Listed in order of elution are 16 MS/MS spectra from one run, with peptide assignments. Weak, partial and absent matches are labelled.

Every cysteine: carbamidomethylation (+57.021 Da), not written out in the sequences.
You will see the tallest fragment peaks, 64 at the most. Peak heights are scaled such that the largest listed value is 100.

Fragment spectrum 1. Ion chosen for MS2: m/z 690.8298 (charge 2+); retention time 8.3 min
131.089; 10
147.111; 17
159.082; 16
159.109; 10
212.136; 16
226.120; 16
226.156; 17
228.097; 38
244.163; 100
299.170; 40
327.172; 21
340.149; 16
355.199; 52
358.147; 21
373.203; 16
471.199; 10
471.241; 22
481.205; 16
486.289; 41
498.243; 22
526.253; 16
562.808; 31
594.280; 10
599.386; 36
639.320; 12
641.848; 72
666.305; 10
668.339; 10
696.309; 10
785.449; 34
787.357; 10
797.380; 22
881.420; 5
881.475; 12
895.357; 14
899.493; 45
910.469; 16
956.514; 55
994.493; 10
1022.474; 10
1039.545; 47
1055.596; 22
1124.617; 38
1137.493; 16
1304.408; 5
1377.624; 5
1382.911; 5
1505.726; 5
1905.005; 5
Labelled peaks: 147.111: y1 +K | 244.163: y2 +P | 373.203: y3 +E | 486.289: y4 +L | 785.449: y6 +WI | 899.493: y7 +N | 956.514: y8 +G | 1055.596: y9 +V | 895.357: b8 | 1137.493: b10 +LE | 226.156: y2-H2O | 355.199: y3-H2O | 881.475: y7-H2O | 1124.617: y10-H3PO4 | 562.808: y10-H3PO4++ | 228.097: b3-H3PO4 | 797.380: b8-H3PO4 | 910.469: b9-H3PO4 | 641.848: prec-H3PO4++ | 358.147: int. GNW
Sequence: SAS[Phospho]VGNWILEPK
Estimated probability: 90%
Could also be: S[Phospho]ASVGNWILEPK [5%]
The fragments leave the site open.
Elemental formula: C59H94N15O21P
Mass error: -2.6 ppm
From protein: Protein kinase superfamily protein (At4g24100, A0A1P8B4A5)
Protein positions: 590-601
Neutral mass: 1379.645 Da
Order not shown by the fragments: S1-S3, W7-I8

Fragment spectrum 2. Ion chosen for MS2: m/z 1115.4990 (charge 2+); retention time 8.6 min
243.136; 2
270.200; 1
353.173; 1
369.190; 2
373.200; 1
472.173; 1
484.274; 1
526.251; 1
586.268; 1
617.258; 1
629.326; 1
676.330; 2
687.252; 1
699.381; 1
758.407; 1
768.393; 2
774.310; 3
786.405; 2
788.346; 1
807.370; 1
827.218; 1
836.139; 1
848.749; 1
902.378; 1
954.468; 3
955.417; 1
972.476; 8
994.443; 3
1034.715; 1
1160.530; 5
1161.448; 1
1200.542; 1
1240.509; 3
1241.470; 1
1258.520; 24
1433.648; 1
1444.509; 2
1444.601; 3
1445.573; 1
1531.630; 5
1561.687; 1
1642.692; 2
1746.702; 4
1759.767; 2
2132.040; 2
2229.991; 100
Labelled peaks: 774.310: y6 | 902.378: y7 +Q | 1161.448: y9 +MQ | 1258.520: y10 +P | 1444.601: y11 +W | 1531.630: y12 +S | 1746.702: y14 +SQ | 994.443: y16++ +LQ | 243.136: b2 +IE | 484.274: b4 +LQ | 786.405: b7 +SQS | 972.476: b8 +W | 676.330: y6-H3PO4 | 1160.530: y10-H3PO4 | 1240.509: y10-H2O | 1241.470: y10-NH3 | 1433.648: y12-H3PO4 | 1561.687: y13-H3PO4 | 1642.692: y13-NH3 | 768.393: b7-H2O | 954.468: b8-H2O | 758.407: a7 | 2229.991: prec
Sequence: IELQSQSWPMQQSFS[Phospho]PEK
Estimated probability: 80%
Could also be: IELQSQSWPMQQS[Phospho]FSPEK [15%]
The fragments leave the site open.
Neutral mass: 2228.983 Da

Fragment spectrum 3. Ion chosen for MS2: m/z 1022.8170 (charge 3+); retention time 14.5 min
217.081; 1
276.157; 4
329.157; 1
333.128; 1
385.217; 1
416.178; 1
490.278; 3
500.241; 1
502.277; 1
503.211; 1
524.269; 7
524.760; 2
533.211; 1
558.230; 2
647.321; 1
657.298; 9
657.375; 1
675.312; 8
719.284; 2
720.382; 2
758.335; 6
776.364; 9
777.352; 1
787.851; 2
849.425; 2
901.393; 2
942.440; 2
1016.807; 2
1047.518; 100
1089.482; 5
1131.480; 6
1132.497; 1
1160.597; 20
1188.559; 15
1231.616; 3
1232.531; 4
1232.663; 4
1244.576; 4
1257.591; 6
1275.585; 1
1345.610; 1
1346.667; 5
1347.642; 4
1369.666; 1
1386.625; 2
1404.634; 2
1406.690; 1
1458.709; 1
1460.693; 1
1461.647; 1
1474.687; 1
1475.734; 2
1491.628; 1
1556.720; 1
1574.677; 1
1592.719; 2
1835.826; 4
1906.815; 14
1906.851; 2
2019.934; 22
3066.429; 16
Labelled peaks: 276.157: y2 +EK | 490.278: y4 +TL | 720.382: y6 +TE | 849.425: y7 +E | 1047.518: y9 +PT | 524.269: y9++ | 1160.597: y10 +L | 1346.667: y12 +DA | 675.312: b6 | 776.364: b7 +T | 1089.482: b10 +PSE | 1188.559: b11 +V | 1275.585: b12 +S | 1404.634: b13 +E | 1592.719: b15 +ST | 1835.826: b17 +QD | 1906.815: b18 +A | 2019.934: b19 +L | 1244.576: y23-NH3++ | 657.298: b6-H2O | 758.335: b7-H2O | 942.440: b9-H2O | 1257.591: b12-H2O | 1386.625: b13-H2O | 1574.677: b15-H2O | 647.321: a6 | 1016.807: prec-H2O+++ | 3066.429: prec | 217.081: int. SE | 416.178: int. TQDA | 500.241: int. PSEVS
Sequence: LPS[Phospho]PSLTPSEVSESTQDALPTETETLEK
Estimated probability: 90%
Could also be: LPSPS[Phospho]LTPSEVSESTQDALPTETETLEK [5%]
The fragments leave the site open.
Elemental formula: C127H209N30O55P
Mass error: +2.4 ppm
From protein: Patellin-3 (PATL3, Q56Z59)
Protein positions: 16-43
Neutral mass: 3065.429 Da
Order not shown by the fragments: L1-L6, P8-E10, S14-T15, P20-T21, T23-E24, T25-L26, E27-K28

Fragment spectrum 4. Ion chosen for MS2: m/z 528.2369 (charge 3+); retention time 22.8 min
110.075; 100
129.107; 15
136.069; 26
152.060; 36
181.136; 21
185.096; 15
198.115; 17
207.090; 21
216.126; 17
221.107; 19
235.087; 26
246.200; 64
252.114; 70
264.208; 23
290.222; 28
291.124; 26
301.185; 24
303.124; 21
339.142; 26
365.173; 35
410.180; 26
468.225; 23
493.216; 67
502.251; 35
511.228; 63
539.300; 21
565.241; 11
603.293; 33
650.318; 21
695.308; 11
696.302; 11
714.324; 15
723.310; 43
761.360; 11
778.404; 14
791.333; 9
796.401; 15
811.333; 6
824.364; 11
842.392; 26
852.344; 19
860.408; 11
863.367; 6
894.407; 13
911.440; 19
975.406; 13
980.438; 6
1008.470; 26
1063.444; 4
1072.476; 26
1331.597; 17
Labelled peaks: 502.251: y4 | 603.293: y5 +T | 860.408: y7 +EQ | 1072.476: y9 +PD | 1331.597: y12 +SAT | 252.114: b2 +HN | 339.142: b3 +S | 410.180: b4 +A | 511.228: b5 +T | 723.310: b7 +PD | 852.344: b8 +E | 714.324: y6-NH3 | 796.401: y7-CH4SO | 842.392: y7-H2O | 235.087: b2-NH3 | 493.216: b5-H2O | 1063.444: b10-H2O
Sequence: HNSATPDEQTHM[Oxidation]AK
Estimated probability: 99%
Elemental formula: C63H99N21O25S
Mass error: +3.0 ppm
Neutral mass: 1581.689 Da
Order not shown by the fragments: H1-N2, P6-D7, H11-K14

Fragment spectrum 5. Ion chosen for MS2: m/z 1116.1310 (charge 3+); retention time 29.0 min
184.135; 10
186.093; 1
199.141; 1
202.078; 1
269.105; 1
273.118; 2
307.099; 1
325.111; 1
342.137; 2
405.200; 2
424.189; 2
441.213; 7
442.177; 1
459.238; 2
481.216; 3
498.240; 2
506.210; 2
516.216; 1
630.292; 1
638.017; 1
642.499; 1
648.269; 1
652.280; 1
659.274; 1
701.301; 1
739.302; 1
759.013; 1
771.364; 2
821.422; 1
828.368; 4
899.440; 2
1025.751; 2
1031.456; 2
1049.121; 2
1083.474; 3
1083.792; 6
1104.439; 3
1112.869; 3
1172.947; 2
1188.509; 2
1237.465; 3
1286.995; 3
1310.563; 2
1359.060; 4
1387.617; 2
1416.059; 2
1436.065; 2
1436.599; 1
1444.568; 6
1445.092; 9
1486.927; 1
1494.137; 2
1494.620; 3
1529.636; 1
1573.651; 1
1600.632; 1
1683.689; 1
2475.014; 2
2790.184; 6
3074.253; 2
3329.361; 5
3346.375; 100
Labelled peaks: 405.200: y3 +EEK | 1172.947: y22++ | 1237.465: y23++ +E | 1359.060: y26++ +GSV | 1416.059: y27++ +N | 1444.568: y28++ +G | 1494.137: y29++ +V | 3074.253: y30 +S | 273.118: b3 +SNA | 630.292: b7 | 1188.509: b13 | 1600.632: b32++ | 771.364: y7-H3PO4 | 828.368: y8-H3PO4 | 2790.184: y28-H3PO4 | 1436.065: y28-NH3++ | 342.137: b4-H2O | 441.213: b5-H2O | 498.240: b6-H2O | 1083.474: prec-H3PO4+++ | 3346.375: prec
Sequence: SNASVGNGSVEDANTDASEVSKDDAGPAS[Phospho]EEEK
Estimated probability: 75%
Could also be: SNASVGNGSVEDANTDASEVS[Phospho]KDDAGPASEEEK [5%]; SNASVGNGSVEDANTDAS[Phospho]EVSKDDAGPASEEEK [5%]; something else [15%]
The fragments leave the site open.
From protein: WPP domain-containing protein 2 (WPP2, Q9C500)
Protein positions: 145-177
Neutral mass: 3345.371 Da

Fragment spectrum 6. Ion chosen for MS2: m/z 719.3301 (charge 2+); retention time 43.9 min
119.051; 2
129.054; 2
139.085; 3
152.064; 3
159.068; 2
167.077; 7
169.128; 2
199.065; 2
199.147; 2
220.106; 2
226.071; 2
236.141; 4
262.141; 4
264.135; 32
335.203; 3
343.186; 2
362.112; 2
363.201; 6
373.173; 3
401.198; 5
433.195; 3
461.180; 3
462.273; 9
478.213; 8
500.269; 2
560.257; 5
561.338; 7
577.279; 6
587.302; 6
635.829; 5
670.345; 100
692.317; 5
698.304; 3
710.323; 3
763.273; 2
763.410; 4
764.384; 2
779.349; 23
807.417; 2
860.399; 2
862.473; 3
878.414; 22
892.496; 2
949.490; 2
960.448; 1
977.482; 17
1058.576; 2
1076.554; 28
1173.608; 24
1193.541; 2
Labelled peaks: 262.141: y2 +DK | 478.213: y4 +SE | 577.279: y5 +V | 692.317: y6 +D | 779.349: y7 +S | 878.414: y8 +V | 977.482: y9 +V | 1076.554: y10 +V | 1173.608: y11 +P | 587.302: y11++ | 635.829: y12++ +P | 362.112: b3 +S[Phospho]PP | 461.180: b4 +V | 560.257: b5 +V | 960.448: b9 | 373.173: y3-H2O | 860.399: y8-H2O | 264.135: b3-H3PO4 | 363.201: b4-H3PO4 | 462.273: b5-H3PO4 | 561.338: b6-H3PO4 | 763.410: b8-H3PO4 | 862.473: b9-H3PO4 | 949.490: b10-H3PO4 | 670.345: prec-H3PO4++ | 710.323: prec-H2O++ | 199.147: int. VV
Sequence: S[Phospho]PPVVVSDVSEDK
Estimated probability: 99%
Elemental formula: C58H97N14O26P
Mass error: +1.4 ppm
Neutral mass: 1436.646 Da
Order not shown by the fragments: S10-E11, D12-K13

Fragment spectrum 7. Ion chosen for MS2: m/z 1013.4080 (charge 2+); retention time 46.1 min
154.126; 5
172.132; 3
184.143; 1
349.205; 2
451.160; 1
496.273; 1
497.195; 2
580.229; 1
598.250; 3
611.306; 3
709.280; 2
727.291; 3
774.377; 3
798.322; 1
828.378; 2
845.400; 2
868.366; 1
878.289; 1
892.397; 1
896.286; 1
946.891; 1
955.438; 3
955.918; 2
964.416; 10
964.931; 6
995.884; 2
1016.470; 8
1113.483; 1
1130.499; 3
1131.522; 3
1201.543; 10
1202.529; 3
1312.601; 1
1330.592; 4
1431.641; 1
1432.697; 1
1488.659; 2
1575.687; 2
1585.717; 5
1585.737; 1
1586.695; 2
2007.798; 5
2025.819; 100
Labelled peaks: 349.205: y3 +TTK | 496.273: y4 +F | 611.306: y5 +D | 774.377: y6 +Y | 845.400: y7 +A | 1016.470: y9 +GN | 1130.499: y10 +N | 1201.543: y11 +A | 1330.592: y12 +E | 1431.641: y13 +T | 1488.659: y14 +G | 1585.717: y15 +P | 896.286: b9 | 828.378: y7-NH3 | 1113.483: y10-NH3 | 1312.601: y12-H2O | 892.397: y17-H3PO4++ | 497.195: b6-H3PO4 | 598.250: b7-H3PO4 | 727.291: b8-H3PO4 | 798.322: b9-H3PO4 | 878.289: b9-H2O | 964.416: prec-H3PO4++ | 2025.819: prec
Sequence: GSES[Phospho]PGTEANGNAYDFTTK
Estimated probability: 95%
Elemental formula: C81H121N22O37P
Mass error: +0.7 ppm
Neutral mass: 2024.801 Da
Order not shown by the fragments: G1-S4, G11-N12, T17-K19

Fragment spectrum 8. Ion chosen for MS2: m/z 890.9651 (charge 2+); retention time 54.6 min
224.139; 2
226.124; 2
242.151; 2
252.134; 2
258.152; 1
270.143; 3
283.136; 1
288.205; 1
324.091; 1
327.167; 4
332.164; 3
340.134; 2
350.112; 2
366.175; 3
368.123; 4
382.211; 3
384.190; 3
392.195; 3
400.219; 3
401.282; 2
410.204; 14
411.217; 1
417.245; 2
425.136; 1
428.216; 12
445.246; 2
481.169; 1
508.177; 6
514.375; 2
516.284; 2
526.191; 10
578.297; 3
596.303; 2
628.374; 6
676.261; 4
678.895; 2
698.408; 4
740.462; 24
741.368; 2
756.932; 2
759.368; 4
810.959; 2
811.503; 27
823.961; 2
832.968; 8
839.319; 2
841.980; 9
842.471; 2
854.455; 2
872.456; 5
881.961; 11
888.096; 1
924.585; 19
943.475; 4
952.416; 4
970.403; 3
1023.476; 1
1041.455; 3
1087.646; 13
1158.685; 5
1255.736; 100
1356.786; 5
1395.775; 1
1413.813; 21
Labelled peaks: 288.205: y2 +LR | 401.282: y3 +L | 514.375: y4 +I | 740.462: y6 +PE | 811.503: y7 +A | 924.585: y8 +I | 1087.646: y9 +Y | 1158.685: y10 +A | 1255.736: y11 +P | 628.374: y11++ | 1356.786: y12 +T | 678.895: y12++ | 1413.813: y13 +G | 756.932: y14++ +V | 368.123: b3 +S[Phospho]TV | 425.136: b4 +G | 526.191: b5 +T | 1041.455: b10 | 698.408: y13-H2O++ | 270.143: b3-H3PO4 | 350.112: b3-H2O | 327.167: b4-H3PO4 | 428.216: b5-H3PO4 | 508.177: b5-H2O | 596.303: b7-H3PO4 | 676.261: b7-H2O | 759.368: b8-H3PO4 | 839.319: b8-H2O | 872.456: b9-H3PO4 | 952.416: b9-H2O | 943.475: b10-H3PO4 | 841.980: prec-H3PO4++ | 881.961: prec-H2O++ | 445.246: int. PAYI | 516.284: int. PAYIA
Sequence: S[Phospho]TVGTPAYIAPEILLR
Estimated probability: 75%
Could also be: ST[Phospho]VGTPAYIAPEILLR [25%]
The fragments leave the site open.
Neutral mass: 1779.916 Da

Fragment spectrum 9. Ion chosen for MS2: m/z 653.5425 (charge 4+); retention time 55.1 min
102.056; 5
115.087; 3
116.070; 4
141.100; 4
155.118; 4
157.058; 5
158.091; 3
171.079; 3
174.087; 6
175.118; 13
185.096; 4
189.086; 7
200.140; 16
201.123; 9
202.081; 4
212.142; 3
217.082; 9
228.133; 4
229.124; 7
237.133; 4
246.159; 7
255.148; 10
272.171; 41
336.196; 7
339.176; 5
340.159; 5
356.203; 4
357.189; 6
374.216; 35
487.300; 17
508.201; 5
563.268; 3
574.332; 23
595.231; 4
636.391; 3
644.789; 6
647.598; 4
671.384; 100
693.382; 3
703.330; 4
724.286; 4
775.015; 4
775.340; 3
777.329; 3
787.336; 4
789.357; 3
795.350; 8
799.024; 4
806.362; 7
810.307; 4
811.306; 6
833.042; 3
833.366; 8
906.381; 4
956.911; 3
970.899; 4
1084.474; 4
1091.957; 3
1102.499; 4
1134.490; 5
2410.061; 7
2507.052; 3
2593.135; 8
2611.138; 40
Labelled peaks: 175.118: y1 +R | 906.381: y15++ | 970.899: y16++ +E | 647.598: y16+++ | 795.350: y20+++ | 228.133: b2 +VQ | 158.091: y1-NH3 | 200.140: a2 | 2611.138: prec
Sequence: VQNLTDEM[Oxidation]KINDDSDEPEAFER
Estimated probability: 60%
Could also be: something else [40%]
Neutral mass: 2610.141 Da

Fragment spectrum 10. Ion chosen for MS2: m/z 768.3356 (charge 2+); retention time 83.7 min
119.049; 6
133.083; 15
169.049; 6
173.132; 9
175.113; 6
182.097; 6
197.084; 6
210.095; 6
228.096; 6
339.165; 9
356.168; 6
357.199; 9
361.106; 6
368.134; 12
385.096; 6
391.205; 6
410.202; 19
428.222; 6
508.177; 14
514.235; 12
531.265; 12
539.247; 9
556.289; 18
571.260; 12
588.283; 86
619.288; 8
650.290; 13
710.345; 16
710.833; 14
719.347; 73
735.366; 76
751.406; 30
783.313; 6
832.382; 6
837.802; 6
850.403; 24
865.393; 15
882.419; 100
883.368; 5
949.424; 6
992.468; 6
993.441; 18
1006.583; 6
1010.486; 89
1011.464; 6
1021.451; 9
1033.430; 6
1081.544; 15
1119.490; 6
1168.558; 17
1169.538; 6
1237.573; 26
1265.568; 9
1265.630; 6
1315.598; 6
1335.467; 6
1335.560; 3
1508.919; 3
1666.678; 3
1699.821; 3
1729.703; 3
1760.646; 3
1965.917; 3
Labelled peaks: 531.265: y4 | 588.283: y5 +G | 735.366: y6 +F | 882.419: y7 +F | 1010.486: y8 +Q | 1081.544: y9 +A | 1168.558: y10 +S | 1335.560: y11 +S[Phospho] | 514.235: y4-NH3 | 571.260: y5-NH3 | 865.393: y7-NH3 | 993.441: y8-NH3 | 1237.573: y11-H3PO4 | 619.288: y11-H3PO4++ | 428.222: b5-H3PO4 | 508.177: b5-H2O | 783.313: b7-H2O | 850.403: b8-H3PO4 | 173.132: a2 | 719.347: prec-H3PO4++
Sequence: SIS[Phospho]SAQFFGNQNR
Estimated probability: 95%
Elemental formula: C62H95N20O24P
Mass error: +0.0 ppm
Neutral mass: 1534.657 Da
Order not shown by the fragments: S1-I2, N10-R13

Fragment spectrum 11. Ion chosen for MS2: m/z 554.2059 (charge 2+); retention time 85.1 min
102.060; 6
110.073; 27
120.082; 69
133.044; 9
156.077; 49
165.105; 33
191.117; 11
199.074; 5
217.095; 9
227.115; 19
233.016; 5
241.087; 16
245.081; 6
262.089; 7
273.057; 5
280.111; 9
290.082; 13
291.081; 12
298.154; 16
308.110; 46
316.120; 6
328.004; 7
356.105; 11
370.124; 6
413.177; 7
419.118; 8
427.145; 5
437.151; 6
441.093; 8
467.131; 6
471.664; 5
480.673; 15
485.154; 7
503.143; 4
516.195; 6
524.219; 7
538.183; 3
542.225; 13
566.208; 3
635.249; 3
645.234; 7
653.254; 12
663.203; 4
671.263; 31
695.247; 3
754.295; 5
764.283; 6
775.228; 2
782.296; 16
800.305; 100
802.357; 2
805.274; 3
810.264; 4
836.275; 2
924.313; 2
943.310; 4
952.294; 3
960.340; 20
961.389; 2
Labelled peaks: 156.077: y1 +H | 227.115: y2 +A | 298.154: y3 +A | 413.177: y4 +D | 542.225: y5 +E | 671.263: y6 +E | 800.305: y7 +E | 960.340: y8 +C | 480.673: y8++ | 308.110: b2 +FC | 437.151: b3 +E | 695.247: b5 +EE | 810.264: b6 +D | 524.219: y5-H2O | 653.254: y6-H2O | 782.296: y7-H2O | 471.664: y8-H2O++ | 280.111: a2 | 262.089: int. CE-CO | 290.082: int. CE | 110.073: immonium H | 120.082: immonium F | 133.044: immonium C(cam)
Sequence: FCEEEDAAH
Estimated probability: 99%
Elemental formula: C45H62N12O19S
Mass error: -0.2 ppm
Neutral mass: 1106.397 Da
Order not shown by the fragments: none

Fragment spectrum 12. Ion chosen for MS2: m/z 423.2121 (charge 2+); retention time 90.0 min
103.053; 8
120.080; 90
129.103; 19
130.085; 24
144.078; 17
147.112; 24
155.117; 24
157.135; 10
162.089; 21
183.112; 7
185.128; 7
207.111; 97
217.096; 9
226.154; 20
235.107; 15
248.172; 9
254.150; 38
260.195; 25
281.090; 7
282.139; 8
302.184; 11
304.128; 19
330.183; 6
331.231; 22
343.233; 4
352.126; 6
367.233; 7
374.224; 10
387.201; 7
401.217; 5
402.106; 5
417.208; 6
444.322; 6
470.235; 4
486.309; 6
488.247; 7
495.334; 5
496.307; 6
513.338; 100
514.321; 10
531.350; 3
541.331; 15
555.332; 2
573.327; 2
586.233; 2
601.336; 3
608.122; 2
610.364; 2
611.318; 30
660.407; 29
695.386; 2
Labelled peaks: 147.112: y1 +K | 260.195: y2 +L | 331.231: y3 +A | 444.322: y4 +I | 611.318: y5 +S[Phospho] | 235.107: b2 +SF | 402.106: b3 +S[Phospho] | 586.233: b5 +IA | 129.103: y1-H2O | 130.085: y1-NH3 | 513.338: y5-H3PO4 | 660.407: y6-H3PO4 | 217.096: b2-H2O | 304.128: b3-H3PO4 | 417.208: b4-H3PO4 | 488.247: b5-H3PO4 | 601.336: b6-H3PO4 | 207.111: a2 | 374.224: prec-H3PO4++ | 157.135: int. IA-CO | 185.128: int. IA | 281.090: int. S[Phospho]I | 352.126: int. S[Phospho]IA | 120.080: immonium F
Sequence: SFS[Phospho]IALK
Estimated probability: 99%
Elemental formula: C36H61N8O13P
Mass error: +0.1 ppm
Neutral mass: 844.410 Da
Order not shown by the fragments: S1-F2

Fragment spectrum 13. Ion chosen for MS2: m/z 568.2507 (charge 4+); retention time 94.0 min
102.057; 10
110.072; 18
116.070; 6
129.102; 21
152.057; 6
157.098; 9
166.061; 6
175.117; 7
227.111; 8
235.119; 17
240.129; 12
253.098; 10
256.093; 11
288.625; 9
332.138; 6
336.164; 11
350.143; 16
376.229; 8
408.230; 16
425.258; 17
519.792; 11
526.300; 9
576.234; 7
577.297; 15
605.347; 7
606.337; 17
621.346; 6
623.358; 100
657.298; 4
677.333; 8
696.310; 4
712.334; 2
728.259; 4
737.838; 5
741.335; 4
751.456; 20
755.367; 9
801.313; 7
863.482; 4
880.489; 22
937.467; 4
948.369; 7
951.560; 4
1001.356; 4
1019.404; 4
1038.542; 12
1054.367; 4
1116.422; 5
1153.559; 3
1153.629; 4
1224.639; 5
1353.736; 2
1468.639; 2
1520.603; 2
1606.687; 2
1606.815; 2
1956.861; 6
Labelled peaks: 175.117: y1 +R | 425.258: y3 +HI | 526.300: y4 +T | 623.358: y5 +P | 751.456: y6 +K | 376.229: y6++ | 880.489: y7 +E | 1038.542: y9 +SA | 519.792: y9++ | 577.297: y10++ +D | 1224.639: y11 +A | 677.333: y12++ +E | 1956.861: y17 | 332.138: b6++ | 408.230: y3-NH3 | 605.347: y5-H2O | 606.337: y5-NH3 | 863.482: y7-NH3 | 755.367: y14-H3PO4++ | 948.369: b9-H3PO4 | 1019.404: b10-H3PO4 | 157.098: a2 | 235.119: int. PH | 336.164: int. PTH | 350.143: int. PHD | 576.234: int. PEPHD | 110.072: immonium H
Sequence: SPEPHDSS[Phospho]EADSAEKPTHIR
Estimated probability: 45%
Could also be: SPEPHDS[Phospho]SEADSAEKPTHIR [45%]; S[Phospho]PEPHDSSEADSAEKPTHIR [10%]
The fragments leave the site open.
Neutral mass: 2268.974 Da

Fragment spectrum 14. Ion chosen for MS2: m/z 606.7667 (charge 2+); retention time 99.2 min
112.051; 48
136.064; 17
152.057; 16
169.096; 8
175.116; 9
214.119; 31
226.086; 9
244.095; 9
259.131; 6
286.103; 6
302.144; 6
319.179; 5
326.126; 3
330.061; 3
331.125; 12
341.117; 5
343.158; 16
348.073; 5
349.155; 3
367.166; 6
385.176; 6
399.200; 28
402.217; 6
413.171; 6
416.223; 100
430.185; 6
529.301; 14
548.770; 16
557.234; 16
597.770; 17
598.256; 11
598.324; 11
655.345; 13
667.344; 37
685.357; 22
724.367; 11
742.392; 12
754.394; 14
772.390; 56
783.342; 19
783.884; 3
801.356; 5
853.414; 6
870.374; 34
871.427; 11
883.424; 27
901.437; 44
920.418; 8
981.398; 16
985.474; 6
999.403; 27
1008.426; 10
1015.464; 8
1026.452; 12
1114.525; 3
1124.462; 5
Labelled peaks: 175.116: y1 +R | 416.223: y4 +PGS | 529.301: y5 +L | 783.342: y7 +SS[Phospho] | 870.374: y8 +S | 999.403: y9 +E | 557.234: y10++ +N | 214.119: b2 +VN | 343.158: b3 +E | 430.185: b4 +S | 302.144: y3-NH3 | 399.200: y4-NH3 | 598.324: y6-H3PO4 | 685.357: y7-H3PO4 | 772.390: y8-H3PO4 | 901.437: y9-H3PO4 | 981.398: y9-H2O | 1015.464: y10-H3PO4 | 326.126: b3-NH3 | 413.171: b4-NH3 | 853.414: b9-H3PO4 | 597.770: prec-H2O++ | 598.256: prec-NH3++ | 331.125: int. NES
Sequence: VNESSS[Phospho]LPGSR
Estimated probability: 75%
Could also be: VNESS[Phospho]SLPGSR [20%]
The fragments leave the site open.
Neutral mass: 1211.519 Da

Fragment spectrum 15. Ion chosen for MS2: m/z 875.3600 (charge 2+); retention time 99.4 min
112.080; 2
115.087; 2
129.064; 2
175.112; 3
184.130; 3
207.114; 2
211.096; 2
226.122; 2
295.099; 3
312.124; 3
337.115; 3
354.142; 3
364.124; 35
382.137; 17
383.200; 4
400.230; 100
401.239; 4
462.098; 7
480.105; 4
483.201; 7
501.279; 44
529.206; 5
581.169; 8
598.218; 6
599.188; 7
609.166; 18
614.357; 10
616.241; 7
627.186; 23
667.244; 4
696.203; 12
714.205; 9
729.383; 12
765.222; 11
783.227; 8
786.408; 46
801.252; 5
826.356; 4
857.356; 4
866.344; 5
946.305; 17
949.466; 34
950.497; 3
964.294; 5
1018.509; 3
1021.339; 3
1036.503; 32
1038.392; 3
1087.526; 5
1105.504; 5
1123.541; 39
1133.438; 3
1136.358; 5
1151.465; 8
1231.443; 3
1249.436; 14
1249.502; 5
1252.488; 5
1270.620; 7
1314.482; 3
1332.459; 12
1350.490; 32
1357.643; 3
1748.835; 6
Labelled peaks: 400.230: y3 +PQR | 501.279: y4 +T | 614.357: y5 +L | 729.383: y6 +D | 786.408: y7 +G | 949.466: y8 +Y | 1036.503: y9 +S | 1123.541: y10 +S | 1270.620: y11 +F | 1357.643: y12 +S | 480.105: b4 | 627.186: b5 +F | 714.205: b6 +S | 801.252: b7 +S | 964.294: b8 +Y | 1021.339: b9 +G | 1136.358: b10 +D | 1249.436: b11 +L | 1350.490: b12 +T | 383.200: y3-NH3 | 1018.509: y9-H2O | 295.099: b3-H3PO4 | 382.137: b4-H3PO4 | 462.098: b4-H2O | 529.206: b5-H3PO4 | 609.166: b5-H2O | 616.241: b6-H3PO4 | 696.203: b6-H2O | 783.227: b7-H2O | 946.305: b8-H2O | 1038.392: b10-H3PO4 | 1151.465: b11-H3PO4 | 1231.443: b11-H2O | 1252.488: b12-H3PO4 | 1332.459: b12-H2O | 599.188: a5 | 826.356: prec-H3PO4++ | 866.344: prec-H2O++
Sequence: [Gln->pyro-Glu]-QNS[Phospho]SFSSYGDLTPQR
Estimated probability: 90%
Could also be: [Gln->pyro-Glu]-QNSS[Phospho]FSSYGDLTPQR [10%]
The fragments leave the site open.
Elemental formula: C71H105N20O30P
Mass error: +0.6 ppm
Neutral mass: 1748.705 Da
Order not shown by the fragments: Q1-S3, P13-R15

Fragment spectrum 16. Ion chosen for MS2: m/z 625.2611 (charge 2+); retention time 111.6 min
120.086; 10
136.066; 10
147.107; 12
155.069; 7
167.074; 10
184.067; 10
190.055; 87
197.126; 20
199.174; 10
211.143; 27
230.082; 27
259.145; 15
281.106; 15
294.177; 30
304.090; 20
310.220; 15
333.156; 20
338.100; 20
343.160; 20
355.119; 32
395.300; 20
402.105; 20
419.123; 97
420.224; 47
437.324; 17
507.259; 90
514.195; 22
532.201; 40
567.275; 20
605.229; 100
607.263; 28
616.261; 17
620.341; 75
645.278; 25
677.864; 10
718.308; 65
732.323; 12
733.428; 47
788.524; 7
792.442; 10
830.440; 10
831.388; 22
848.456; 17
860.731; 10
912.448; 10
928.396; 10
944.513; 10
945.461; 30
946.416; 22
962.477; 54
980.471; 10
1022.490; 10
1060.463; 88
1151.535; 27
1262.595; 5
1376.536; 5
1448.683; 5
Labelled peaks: 294.177: y2 +FK | 605.229: y5 +SGS[Phospho] | 718.308: y6 +L | 831.388: y7 +L | 946.416: y8 +D | 1060.463: y9 +N | 190.055: b1 +[Acetyl]-M[Oxidation] | 304.090: b2 +N | 419.123: b3 +D | 532.201: b4 +L | 645.278: b5 +L | 732.323: b6 +S | 420.224: y4-H3PO4 | 507.259: y5-H3PO4 | 620.341: y6-H3PO4 | 733.428: y7-H3PO4 | 848.456: y8-H3PO4 | 928.396: y8-H2O | 962.477: y9-H3PO4 | 355.119: b3-CH4SO | 514.195: b4-H2O | 616.261: prec-H2O++ | 343.160: int. NDL
Sequence: [Acetyl]-M[Oxidation]NDLLSGS[Phospho]FK
Estimated probability: 99%
Elemental formula: C50H81N12O21PS
Mass error: -1.7 ppm
Neutral mass: 1248.508 Da
Order not shown by the fragments: G7-S8, F9-K10

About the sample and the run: The specimen is from Arabidopsis thaliana. The study examines how the Raf-like kinases Raf36 and Raf22, which act downstream of SnRK2 kinases, shape abscisic acid (ABA) signalling in Arabidopsis. Phosphoproteomes of wild-type and raf22raf36-1 double mutant plants were compared to find proteins phosphorylated downstream of these kinases. Phosphopeptide-enriched protein digests from Arabidopsis plants analysed by LC-MS/MS on a TripleTOF 5600. Cleaved with trypsin. Recorded on TripleTOF 5600.